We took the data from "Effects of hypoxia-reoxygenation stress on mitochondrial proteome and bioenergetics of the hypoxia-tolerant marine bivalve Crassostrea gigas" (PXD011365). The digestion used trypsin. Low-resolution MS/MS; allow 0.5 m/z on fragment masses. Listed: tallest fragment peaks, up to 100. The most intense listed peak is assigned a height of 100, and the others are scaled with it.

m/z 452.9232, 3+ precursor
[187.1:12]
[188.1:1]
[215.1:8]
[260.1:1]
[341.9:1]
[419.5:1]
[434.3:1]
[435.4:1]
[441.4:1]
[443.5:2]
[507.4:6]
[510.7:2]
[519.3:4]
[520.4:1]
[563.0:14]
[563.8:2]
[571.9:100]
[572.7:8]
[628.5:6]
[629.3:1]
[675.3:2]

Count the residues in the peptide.
11 residues in total.

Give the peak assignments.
{"a2": 187.1, "b2": 215.1, "y8++": 507.4, "y4": 519.3, "y4 iso1": 520.4, "y9-H2O++": 563.0, "y9++": 571.9, "y10++": 628.5}

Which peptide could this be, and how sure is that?
TLEIAFYPFKK 99%

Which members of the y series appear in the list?
y4, y8, y9 and y10.

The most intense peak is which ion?
At m/z 571.9 the ion is y9++, which denotes the last 9 residues (EIAFYPFKK), charge 2+.

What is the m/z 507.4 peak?
At m/z 507.4 the ion is y8++, which denotes the last 8 residues (IAFYPFKK), charge 2+.